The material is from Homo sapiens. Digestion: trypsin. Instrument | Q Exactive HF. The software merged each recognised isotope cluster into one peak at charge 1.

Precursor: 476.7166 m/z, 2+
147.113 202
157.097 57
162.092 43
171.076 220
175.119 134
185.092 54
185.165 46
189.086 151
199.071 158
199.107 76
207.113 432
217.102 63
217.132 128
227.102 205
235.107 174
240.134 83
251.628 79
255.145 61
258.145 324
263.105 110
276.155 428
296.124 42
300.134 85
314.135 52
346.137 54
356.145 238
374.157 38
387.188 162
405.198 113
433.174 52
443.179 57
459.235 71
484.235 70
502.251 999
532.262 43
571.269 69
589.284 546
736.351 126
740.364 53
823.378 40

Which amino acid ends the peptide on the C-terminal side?
Residue: lysine (K).

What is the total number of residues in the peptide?
8 amino acid residues.

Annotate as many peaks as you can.
y4 502.251 | y5 589.284 | int(SF-CO) 207.113 | y2 276.155 | y2-H2O 258.145 | int(PEE) 356.145 | int(PE) 227.102 | y1 147.113 | int(SF) 235.107 | y3-H2O 387.188 | b2-H2O 199.071 | a2 189.086 | y6 736.351 | y3 405.198 | y4 2+ 251.628 | int(PE-CO) 199.107 | y5-H2O 571.269 | int(SPEE) 443.179 | int(SP-CO) 157.097 | int(SP) 185.092 | b3-H2O 346.137 | b4-H2O 433.174 | int(SPE) 314.135 | int(SPE-H2O) 296.124 | y7 823.378

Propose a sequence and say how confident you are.
ESFSPEEK
Probability correct: 99%

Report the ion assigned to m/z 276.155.
That's y2 at m/z 276.155, in other words the last 2 residues (EK), charge 1+.